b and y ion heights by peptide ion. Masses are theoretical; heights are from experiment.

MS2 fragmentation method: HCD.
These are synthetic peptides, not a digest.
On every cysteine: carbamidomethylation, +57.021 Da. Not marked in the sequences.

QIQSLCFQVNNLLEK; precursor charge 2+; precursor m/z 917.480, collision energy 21
147.113 <14> "y1"
242.150 <23> "b2"
276.155 <27> "y2"
370.208 <29> "b3"
389.239 <32> "y3"
457.241 <11> "b4"
502.324 <12> "y4"
570.325 <24> "b5"
616.366 <15> "y5"
632.821 <2> "y10(2+)"
689.363 <2> "y11(2+)"
730.409 <47> "y6"
732.879 <6> "y12(2+)"
796.909 <64> "y13(2+)"
829.478 <42> "y7"
853.451 <8> "y14(2+)"
877.424 <10> "b7"
957.536 <45> "y8"
1005.482 <11> "b8"
1104.605 <59> "y9"
1218.594 <2> "b10"
1264.635 <100> "y10"
1332.636 <2> "b11"
1377.719 <15> "y11"
1445.721 <4> "b12"
1464.752 <28> "y12"
1558.805 <3> "b13"
1592.810 <14> "y13"
1687.847 <2> "b14"

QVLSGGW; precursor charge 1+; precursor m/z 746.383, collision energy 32
205.097 <63> "y1"
228.134 <100> "b2"
262.119 <45> "y2"
319.140 <22> "y3"
341.218 <46> "b3"
406.172 <28> "y4"
428.250 <12> "b4"
519.256 <42> "y5"
542.293 <12> "b6"

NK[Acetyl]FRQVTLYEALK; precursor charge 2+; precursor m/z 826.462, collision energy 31
147.113 <75> "y1"
260.197 <56> "y2"
285.156 <29> "b2"
331.234 <58> "y3"
458.754 <46> "b7(2+)"
460.277 <25> "y4"
515.296 <49> "b8(2+)"
588.325 <15> "b4"
596.827 <42> "b9(2+)"
623.340 <21> "y5"
661.349 <70> "b10(2+)"
696.867 <22> "b11(2+)"
716.384 <5> "b5"
736.424 <12> "y6"
815.452 <27> "b6"
837.472 <11> "y7"
916.500 <38> "b7"
1029.584 <100> "b8"
1192.647 <44> "b9"
1321.690 <89> "b10"
1367.768 <4> "y11"
1392.727 <84> "b11"
1505.811 <51> "b12"

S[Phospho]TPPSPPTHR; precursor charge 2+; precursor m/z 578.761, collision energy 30
175.119 <3> "y1"
304.169 <2> "y5(2+)"
347.685 <1> "y6(2+)"
396.212 <5> "y7(2+)"
444.738 <100> "y8(2+)"
495.262 <1> "y9(2+)"
510.278 <1> "y4"
607.331 <16> "y5"
694.363 <4> "y6"
791.416 <61> "y7"
888.469 <4> "y8"

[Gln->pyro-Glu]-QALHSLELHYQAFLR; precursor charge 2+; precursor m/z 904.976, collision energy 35
175.119 <29> "y1"
288.203 <9> "y2"
433.219 <100> "b4"
435.271 <14> "y3"
467.748 <4> "y7(2+)"
506.309 <19> "y4"
506.764 <5> "b9(2+)"
520.251 <81> "b5"
524.290 <2> "y8(2+)"
588.296 <2> "b10(2+)"
633.336 <23> "b6"
634.367 <28> "y5"
645.354 <2> "y10(2+)"
652.325 <8> "b11(2+)"
687.844 <8> "b12(2+)"
688.870 <11> "y11(2+)"
757.399 <33> "y12(2+)"
761.378 <4> "b13(2+)"
762.378 <65> "b7"
797.430 <65> "y6"
813.941 <4> "y13(2+)"
875.462 <23> "b8"
934.489 <87> "y7"
1012.521 <11> "b9"
1047.573 <67> "y8"
1175.584 <5> "b10"
1176.616 <73> "y9"
1289.700 <51> "y10"
1303.643 <5> "b11"
1374.680 <3> "b12"
1376.732 <93> "y11"
1513.791 <3> "y12"

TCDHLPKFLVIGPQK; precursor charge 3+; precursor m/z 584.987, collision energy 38
147.113 <17> "y1"
262.086 <11> "b2"
275.171 <6> "y2"
372.224 <49> "y3"
377.113 <9> "b3"
426.705 <6> "b7(2+)"
429.246 <100> "y4"
500.239 <15> "b8(2+)"
514.171 <49> "b4"
515.326 <2> "y9(2+)"
542.330 <58> "y5"
556.781 <10> "b9(2+)"
563.853 <2> "y10(2+)"
606.316 <4> "b10(2+)"
627.255 <65> "b5"
641.398 <43> "y6"
724.308 <4> "b6"
746.438 <1> "y13(2+)"
754.482 <19> "y7"
852.403 <4> "b7"
901.551 <10> "y8"
999.472 <2> "b8"
1112.556 <2> "b9"
1126.698 <11> "y10"
1211.624 <2> "b10"

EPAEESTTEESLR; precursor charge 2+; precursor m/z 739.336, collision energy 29
175.119 <15> "y1"
227.103 <6> "b2"
288.203 <9> "y2"
298.140 <9> "b3"
375.235 <33> "y3"
427.182 <9> "b4"
504.278 <30> "y4"
526.249 <1> "y9(2+)"
556.225 <4> "b5"
590.770 <2> "y10(2+)"
626.289 <2> "y11(2+)"
633.320 <28> "y5"
643.257 <1> "b6"
674.815 <22> "y12(2+)"
734.368 <47> "y6"
835.416 <46> "y7"
922.448 <100> "y8"
1051.490 <59> "y9"
1180.533 <17> "y10"
1251.570 <18> "y11"

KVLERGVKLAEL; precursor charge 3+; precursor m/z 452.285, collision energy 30
132.102 <39> "y1"
228.171 <5> "b2"
261.145 <6> "y2"
332.182 <5> "y3"
391.748 <8> "b7(2+)"
443.279 <3> "y8(2+)"
455.795 <6> "b8(2+)"
507.801 <13> "y9(2+)"
512.337 <12> "b9(2+)"
547.856 <17> "b10(2+)"
564.343 <90> "y10(2+)"
612.377 <18> "b11(2+)"
613.877 <100> "y11(2+)"
626.398 <3> "b5"
683.420 <9> "b6"
782.488 <16> "b7"

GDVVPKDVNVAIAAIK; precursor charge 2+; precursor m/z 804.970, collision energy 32
147.113 <13> "y1"
173.056 <2> "b2"
260.197 <12> "y2"
272.124 <100> "b3"
331.234 <8> "y3"
371.193 <14> "b4"
402.271 <13> "y4"
462.743 <2> "b9(2+)"
468.245 <1> "b5"
512.277 <15> "b10(2+)"
515.355 <5> "y5"
547.796 <24> "b11(2+)"
571.351 <11> "y11(2+)"
586.392 <9> "y6"
604.338 <8> "b12(2+)"
619.877 <100> "y12(2+)"
639.856 <5> "b13(2+)"
669.411 <9> "y13(2+)"
685.461 <4> "y7"
711.367 <2> "b7"
718.945 <4> "y14(2+)"
799.504 <10> "y8"
810.436 <2> "b8"
898.572 <8> "y9"
924.479 <5> "b9"
1013.599 <21> "y10"
1023.547 <2> "b10"
1094.584 <11> "b11"
1141.694 <6> "y11"
1207.668 <1> "b12"
1238.747 <60> "y12"
1337.815 <1> "y13"
1349.742 <2> "b14"

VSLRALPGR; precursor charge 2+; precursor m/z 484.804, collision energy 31
175.119 <80> "y1"
187.108 <20> "b2"
329.193 <80> "y3"
442.277 <40> "y4"
513.314 <100> "y5"
640.414 <100> "b6"
794.488 <60> "b8"

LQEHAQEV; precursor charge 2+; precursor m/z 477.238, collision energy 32
118.086 <81> "y1"
242.150 <44> "b2"
247.129 <12> "y2"
290.148 <7> "b5(2+)"
354.177 <19> "b6(2+)"
371.193 <7> "b3"
375.187 <7> "y3"
418.698 <17> "b7(2+)"
446.225 <7> "y4"
508.251 <43> "b4"
579.289 <70> "b5"
583.283 <20> "y5"
707.347 <100> "b6"
712.326 <27> "y6"
836.390 <68> "b7"
840.385 <25> "y7"

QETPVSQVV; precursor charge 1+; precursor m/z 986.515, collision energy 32
118.086 <8> "y1"
217.155 <13> "y2"
258.108 <46> "b2"
345.213 <8> "y3"
359.156 <66> "b3"
432.245 <17> "y4"
555.277 <24> "b5"
628.366 <100> "y6"
642.309 <18> "b6"
729.414 <20> "y7"
770.368 <23> "b7"
869.436 <15> "b8"

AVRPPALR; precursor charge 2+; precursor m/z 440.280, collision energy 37
171.113 <14> "b2"
175.119 <57> "y1"
228.650 <3> "y4(2+)"
261.163 <2> "b5(2+)"
277.176 <20> "y5(2+)"
288.203 <3> "y2"
327.214 <38> "b3"
355.227 <4> "y6(2+)"
359.240 <2> "y3"
404.761 <2> "y7(2+)"
424.267 <4> "b4"
456.293 <23> "y4"
553.346 <100> "y5"
592.357 <34> "b6"
705.441 <12> "b7"